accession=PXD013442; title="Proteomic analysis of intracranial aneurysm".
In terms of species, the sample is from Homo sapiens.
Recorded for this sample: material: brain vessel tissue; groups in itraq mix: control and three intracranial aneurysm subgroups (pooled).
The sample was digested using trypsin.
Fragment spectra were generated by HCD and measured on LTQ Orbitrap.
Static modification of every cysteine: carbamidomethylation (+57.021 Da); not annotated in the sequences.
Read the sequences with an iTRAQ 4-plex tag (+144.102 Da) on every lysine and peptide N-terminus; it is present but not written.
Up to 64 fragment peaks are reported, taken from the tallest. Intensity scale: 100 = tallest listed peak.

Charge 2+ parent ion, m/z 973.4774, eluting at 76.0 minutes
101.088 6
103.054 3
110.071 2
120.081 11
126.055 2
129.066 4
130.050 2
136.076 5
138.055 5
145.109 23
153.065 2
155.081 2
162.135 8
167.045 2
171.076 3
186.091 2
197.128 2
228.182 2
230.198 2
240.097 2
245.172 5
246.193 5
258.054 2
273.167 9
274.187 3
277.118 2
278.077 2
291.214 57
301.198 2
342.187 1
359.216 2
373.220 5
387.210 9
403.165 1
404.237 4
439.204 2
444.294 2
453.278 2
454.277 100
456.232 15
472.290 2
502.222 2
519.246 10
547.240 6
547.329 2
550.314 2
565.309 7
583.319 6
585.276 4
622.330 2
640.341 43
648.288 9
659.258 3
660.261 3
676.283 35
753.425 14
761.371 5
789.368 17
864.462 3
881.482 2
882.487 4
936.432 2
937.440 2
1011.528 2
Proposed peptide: QNCELFEQLGEYK (0.99)
Modified residues: only the fixed ones
Calculated monoisotopic mass: 1944.9495 Da
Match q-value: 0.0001
Organism: Homo sapiens
Measured neutral mass: 1944.940 Da
Order not fixed by the main ion series: none
Assignments:
291.214	y1
454.277	y2
583.319	y3
640.341	y4
753.425	y5
881.482	y6
273.167	b1
387.210	b2
547.240	b3
676.283	b4
789.368	b5
936.432	b6
274.187	y1-17
565.309	y3-18
622.330	y4-18
864.462	y6-17
659.258	b4-17
245.172	a1
359.216	a2
519.246	a3
648.288	a4
761.371	a5
277.118	FE internal
403.165	CEL internal
120.081	imm F
136.076	imm Y
145.109	whole tag
937.440	b6 M+1